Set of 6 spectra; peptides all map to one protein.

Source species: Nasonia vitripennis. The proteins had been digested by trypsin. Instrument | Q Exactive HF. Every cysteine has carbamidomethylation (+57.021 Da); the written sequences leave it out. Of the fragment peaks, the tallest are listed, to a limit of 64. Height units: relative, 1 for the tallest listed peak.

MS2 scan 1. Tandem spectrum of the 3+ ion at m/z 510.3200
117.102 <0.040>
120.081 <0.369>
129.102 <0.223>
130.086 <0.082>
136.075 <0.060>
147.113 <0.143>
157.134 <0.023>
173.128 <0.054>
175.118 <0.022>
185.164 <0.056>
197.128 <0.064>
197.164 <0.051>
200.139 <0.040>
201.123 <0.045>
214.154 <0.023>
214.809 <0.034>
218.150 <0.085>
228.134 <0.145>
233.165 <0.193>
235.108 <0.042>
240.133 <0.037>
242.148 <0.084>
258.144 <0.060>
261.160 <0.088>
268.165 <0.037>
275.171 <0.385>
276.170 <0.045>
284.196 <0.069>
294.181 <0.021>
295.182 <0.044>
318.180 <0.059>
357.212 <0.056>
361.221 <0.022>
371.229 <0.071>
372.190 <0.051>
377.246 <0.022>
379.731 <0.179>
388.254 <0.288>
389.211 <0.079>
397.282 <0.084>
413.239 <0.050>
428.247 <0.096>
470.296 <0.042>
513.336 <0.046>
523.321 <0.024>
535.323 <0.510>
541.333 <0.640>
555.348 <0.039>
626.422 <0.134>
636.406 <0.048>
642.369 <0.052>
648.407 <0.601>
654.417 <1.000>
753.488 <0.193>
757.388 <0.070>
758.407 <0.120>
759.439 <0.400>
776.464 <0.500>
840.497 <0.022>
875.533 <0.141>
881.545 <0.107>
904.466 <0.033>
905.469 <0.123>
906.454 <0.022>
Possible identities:
  KEVALLVQIFLGAK: high
Fragment matches:
ion	m/z
y(1)	147.113
y(2)	218.150
y(3)	275.171
y(4)	388.254
y(5)	535.323
y(5)^2	268.165
y(6)	648.407
y(7)	776.464
y(8)	875.533
y(12)^2	636.406
b(2)	258.144
b(3)	357.212
b(4)	428.247
b(5)	541.333
b(6)	654.417
b(7)	753.488
b(7)^2	377.246
b(8)	881.545
y(1)-H2O	129.102
y(1)-NH3	130.086
y(2)-H2O	200.139
y(2)-NH3	201.123
y(4)-NH3	371.229
y(7)-NH3	759.439
b(2)-H2O	240.133
b(5)-H2O	523.321
a(5)	513.336
a(6)	626.422
internal QI-CO	214.154
internal VQ	228.134
internal IF-CO	233.165
internal QI	242.148
internal IF	261.160
internal VAL	284.196
internal FLG	318.180
internal VALL	397.282
internal EVAL	413.239
imm. F	120.081

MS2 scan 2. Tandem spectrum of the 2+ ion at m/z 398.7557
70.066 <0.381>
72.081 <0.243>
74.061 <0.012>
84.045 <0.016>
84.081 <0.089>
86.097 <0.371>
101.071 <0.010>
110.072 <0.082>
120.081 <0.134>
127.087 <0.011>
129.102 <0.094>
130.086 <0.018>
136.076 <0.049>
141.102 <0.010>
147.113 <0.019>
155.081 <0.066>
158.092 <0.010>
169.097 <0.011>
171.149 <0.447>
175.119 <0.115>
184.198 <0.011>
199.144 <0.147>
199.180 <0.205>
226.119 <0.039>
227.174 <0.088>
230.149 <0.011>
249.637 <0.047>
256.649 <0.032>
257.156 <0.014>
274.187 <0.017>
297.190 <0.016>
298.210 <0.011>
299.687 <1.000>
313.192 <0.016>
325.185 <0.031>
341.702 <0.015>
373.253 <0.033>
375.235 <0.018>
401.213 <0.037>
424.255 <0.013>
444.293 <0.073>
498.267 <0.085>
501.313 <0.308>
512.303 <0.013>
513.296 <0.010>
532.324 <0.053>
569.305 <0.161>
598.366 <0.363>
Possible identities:
  VVPGAVVR: high
Fragment matches:
ion	m/z
y(1)	175.119
y(2)	274.187
y(3)	373.253
y(4)	444.293
y(5)	501.313
y(6)	598.366
y(6)^2	299.687
b(2)	199.144
b(5)	424.255
y(1)-NH3	158.092
a(2)	171.149
internal PG-CO	127.087
internal PG	155.081
internal PGA	226.119
internal VPGA	325.185
imm. P	70.066
imm. V	72.081
Likely also present: IIAPPER (2+, m/z 398.24): b(2) 227.174, b(3) 298.210, y(3) 401.213, y(4) 498.267, y(5) 569.305

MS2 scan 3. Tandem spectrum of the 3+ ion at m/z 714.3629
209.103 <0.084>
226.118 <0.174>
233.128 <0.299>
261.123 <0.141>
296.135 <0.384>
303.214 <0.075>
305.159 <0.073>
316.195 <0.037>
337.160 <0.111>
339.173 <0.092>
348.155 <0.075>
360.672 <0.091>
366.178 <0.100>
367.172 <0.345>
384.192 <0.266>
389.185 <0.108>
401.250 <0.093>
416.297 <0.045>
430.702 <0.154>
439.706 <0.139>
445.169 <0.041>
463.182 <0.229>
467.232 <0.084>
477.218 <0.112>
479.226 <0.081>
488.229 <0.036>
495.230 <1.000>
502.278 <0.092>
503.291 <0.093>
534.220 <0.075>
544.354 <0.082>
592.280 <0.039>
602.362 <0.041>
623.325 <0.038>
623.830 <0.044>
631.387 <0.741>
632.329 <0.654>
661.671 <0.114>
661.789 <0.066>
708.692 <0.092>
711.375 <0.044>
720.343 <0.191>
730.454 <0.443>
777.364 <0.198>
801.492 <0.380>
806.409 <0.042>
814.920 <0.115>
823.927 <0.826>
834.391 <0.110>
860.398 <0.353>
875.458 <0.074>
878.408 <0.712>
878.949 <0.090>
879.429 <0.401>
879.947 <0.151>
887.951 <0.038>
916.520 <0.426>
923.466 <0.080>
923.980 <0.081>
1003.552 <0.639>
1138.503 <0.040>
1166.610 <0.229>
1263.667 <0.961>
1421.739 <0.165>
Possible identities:
  TGHAQPQGTPYSDAVSQLRK: high
Fragment matches:
ion	m/z
y(2)	303.214
y(3)	416.297
y(4)	544.354
y(5)	631.387
y(5)^2	316.195
y(6)	730.454
y(7)	801.492
y(7)^2	401.250
y(8)	916.520
y(9)	1003.552
y(9)^2	502.278
y(10)	1166.610
y(11)	1263.667
y(11)^2	632.329
y(13)	1421.739
y(13)^2	711.375
y(15)^2	823.927
y(16)^2	887.951
y(17)^2	923.466
y(18)^3	661.671
b(3)	296.135
b(4)	367.172
b(5)	495.230
b(6)	592.280
b(7)	720.343
b(7)^2	360.672
b(8)	777.364
b(8)^2	389.185
b(9)	878.408
b(9)^2	439.706
b(10)^2	488.229
y(11)-H2O^2	623.325
y(11)-NH3^2	623.830
y(15)-H2O^2	814.920
y(16)-H2O^2	878.949
b(5)-H2O	477.218
b(9)-H2O	860.398
b(9)-H2O^2	430.702
b(10)-H2O^2	479.226
b(13)-H2O^2	661.789
a(5)	467.232
p-NH3^3	708.692
internal HA	209.103
internal QP	226.118
internal PY-CO	233.128
internal PY	261.123
internal HAQ	337.160
internal PYS	348.155
internal PYSD	463.182
internal PYSDA	534.220

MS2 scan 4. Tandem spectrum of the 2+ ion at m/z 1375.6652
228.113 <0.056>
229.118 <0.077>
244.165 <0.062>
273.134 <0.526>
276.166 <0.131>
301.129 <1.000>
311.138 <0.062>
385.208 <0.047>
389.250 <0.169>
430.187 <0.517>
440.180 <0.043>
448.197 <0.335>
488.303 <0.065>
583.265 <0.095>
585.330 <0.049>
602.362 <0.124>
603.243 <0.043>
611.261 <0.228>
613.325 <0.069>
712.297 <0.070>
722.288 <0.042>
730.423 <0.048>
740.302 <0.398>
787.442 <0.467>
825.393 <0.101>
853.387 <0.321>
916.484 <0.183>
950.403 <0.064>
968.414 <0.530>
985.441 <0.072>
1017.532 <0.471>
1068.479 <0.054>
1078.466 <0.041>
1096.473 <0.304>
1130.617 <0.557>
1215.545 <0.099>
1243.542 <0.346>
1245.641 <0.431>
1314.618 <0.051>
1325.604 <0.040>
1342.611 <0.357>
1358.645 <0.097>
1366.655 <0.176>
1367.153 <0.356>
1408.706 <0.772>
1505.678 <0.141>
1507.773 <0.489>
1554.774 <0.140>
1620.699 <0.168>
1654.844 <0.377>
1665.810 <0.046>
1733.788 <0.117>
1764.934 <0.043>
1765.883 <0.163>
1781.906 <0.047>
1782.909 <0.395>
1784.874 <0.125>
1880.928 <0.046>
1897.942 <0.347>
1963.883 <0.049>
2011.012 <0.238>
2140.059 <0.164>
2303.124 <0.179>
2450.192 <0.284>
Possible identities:
  HYFYELDQFVYDITEGQNVITR: high
Fragment matches:
ion	m/z
y(2)	276.166
y(3)	389.250
y(5)	602.362
y(6)	730.423
y(7)	787.442
y(8)	916.484
y(9)	1017.532
y(10)	1130.617
y(11)	1245.641
y(12)	1408.706
y(13)	1507.773
y(14)	1654.844
y(15)	1782.909
y(16)	1897.942
y(17)	2011.012
y(18)	2140.059
y(19)	2303.124
y(20)	2450.192
b(2)	301.129
b(3)	448.197
b(4)	611.261
b(5)	740.302
b(6)	853.387
b(7)	968.414
b(8)	1096.473
b(9)	1243.542
b(10)	1342.611
b(11)	1505.678
b(12)	1620.699
b(13)	1733.788
b(15)	1963.883
y(5)-NH3	585.330
y(15)-NH3	1765.883
b(3)-H2O	430.187
b(5)-H2O	722.288
b(7)-H2O	950.403
b(8)-H2O	1078.466
a(2)	273.134
a(4)	583.265
a(6)	825.393
a(8)	1068.479
a(9)	1215.545
a(10)	1314.618
p-H2O^2	1366.655
p-NH3^2	1367.153
internal YF	311.138
internal FYE	440.180
internal YFYE	603.243
Likely also present: VEVGDLVTYFSDYEVDLNNAVVQPVGQHQEYQPFPK (3+, m/z 1375.33): b(2) 229.118, y(2) 244.165, b(4) 385.208, y(11) 1358.645, y(13) 1554.774, y(15) 1781.906

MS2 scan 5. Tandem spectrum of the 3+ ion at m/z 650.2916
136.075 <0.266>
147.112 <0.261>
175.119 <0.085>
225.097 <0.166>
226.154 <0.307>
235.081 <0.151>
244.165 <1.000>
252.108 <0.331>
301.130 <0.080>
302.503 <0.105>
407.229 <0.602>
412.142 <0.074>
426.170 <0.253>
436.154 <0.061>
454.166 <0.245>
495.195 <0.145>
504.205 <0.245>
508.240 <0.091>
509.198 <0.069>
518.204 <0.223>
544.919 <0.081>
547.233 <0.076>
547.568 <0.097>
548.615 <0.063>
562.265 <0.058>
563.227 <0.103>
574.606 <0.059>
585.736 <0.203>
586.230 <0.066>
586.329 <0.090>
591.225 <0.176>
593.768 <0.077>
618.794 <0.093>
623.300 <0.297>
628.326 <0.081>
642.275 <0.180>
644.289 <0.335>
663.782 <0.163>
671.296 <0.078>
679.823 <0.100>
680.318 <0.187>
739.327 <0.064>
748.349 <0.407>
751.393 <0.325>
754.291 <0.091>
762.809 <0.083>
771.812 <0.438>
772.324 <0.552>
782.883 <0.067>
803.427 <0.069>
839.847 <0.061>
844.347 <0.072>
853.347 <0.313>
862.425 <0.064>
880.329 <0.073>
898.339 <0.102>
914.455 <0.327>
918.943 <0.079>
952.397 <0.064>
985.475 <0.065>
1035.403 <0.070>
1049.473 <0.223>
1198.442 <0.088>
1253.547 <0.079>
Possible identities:
  GGDSHHYGSHYKTDYPK: high
Fragment matches:
ion	m/z
y(1)	147.112
y(2)	244.165
y(3)	407.229
y(5)	623.300
y(6)	751.393
y(7)	914.455
y(11)^2	679.823
y(12)^2	748.349
b(5)	454.166
b(6)	591.225
b(7)	754.291
b(9)	898.339
b(10)	1035.403
b(10)^2	518.204
b(12)^2	663.782
b(14)^2	771.812
b(15)^2	853.347
y(2)-H2O	226.154
y(11)-NH3^2	671.296
b(5)-H2O	436.154
b(9)-H2O	880.329
b(10)-H2O^2	509.198
b(14)-H2O^2	762.809
b(15)-H2O^2	844.347
a(5)	426.170
a(6)	563.227
p-H2O^3	644.289
internal SH	225.097
internal HY	301.130
internal YKTD	508.240
imm. Y	136.075

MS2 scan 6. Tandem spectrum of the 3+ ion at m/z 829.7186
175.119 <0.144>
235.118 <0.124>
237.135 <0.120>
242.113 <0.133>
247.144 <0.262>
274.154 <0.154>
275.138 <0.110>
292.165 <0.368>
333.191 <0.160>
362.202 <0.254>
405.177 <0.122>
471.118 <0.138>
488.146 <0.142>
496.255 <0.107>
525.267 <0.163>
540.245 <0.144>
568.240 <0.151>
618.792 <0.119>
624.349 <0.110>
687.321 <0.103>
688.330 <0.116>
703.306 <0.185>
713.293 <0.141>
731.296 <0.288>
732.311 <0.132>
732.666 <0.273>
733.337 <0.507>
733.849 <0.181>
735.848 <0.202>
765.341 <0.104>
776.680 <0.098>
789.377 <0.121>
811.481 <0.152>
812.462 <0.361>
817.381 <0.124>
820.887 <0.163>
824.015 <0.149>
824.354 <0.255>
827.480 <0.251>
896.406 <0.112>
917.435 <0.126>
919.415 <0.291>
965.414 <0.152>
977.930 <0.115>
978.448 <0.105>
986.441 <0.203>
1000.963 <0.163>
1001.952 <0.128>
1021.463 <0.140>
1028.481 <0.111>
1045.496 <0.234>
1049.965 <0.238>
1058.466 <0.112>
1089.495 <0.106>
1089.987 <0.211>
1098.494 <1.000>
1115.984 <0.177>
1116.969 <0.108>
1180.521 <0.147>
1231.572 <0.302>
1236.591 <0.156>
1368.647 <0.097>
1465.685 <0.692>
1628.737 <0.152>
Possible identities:
  KYPGSYYYPHWQQTYYSQK: high
Fragment matches:
ion	m/z
y(3)	362.202
y(4)	525.267
y(5)	688.330
y(6)	789.377
y(7)	917.435
y(8)	1045.496
y(9)	1231.572
y(11)	1465.685
y(11)^2	733.337
y(12)	1628.737
y(13)^2	896.406
y(14)^2	977.930
y(15)^2	1021.463
y(16)^2	1049.965
y(17)^2	1098.494
y(17)^3	732.666
b(2)	292.165
y(17)-H2O^2	1089.495
y(17)-NH3^2	1089.987
b(2)-H2O	274.154
b(2)-NH3	275.138
internal PH	235.118
internal PGS	242.113
internal YPGS	405.177
internal PGSYY	568.240

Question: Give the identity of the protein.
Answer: Uncharacterized protein (A0A7M7G0T6).

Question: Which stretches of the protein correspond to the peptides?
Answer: TGHAQPQGTPYSDAVSQLRK (89-108), KEVALLVQIFLGAK (108-121), VVPGAVVR (523-530), HYFYELDQFVYDITEGQNVITR (551-572), KYPGSYYYPHWQQTYYSQK (714-732), GGDSHHYGSHYKTDYPK (733-749).

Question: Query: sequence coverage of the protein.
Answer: 99 of 877 amino acid residues (11%).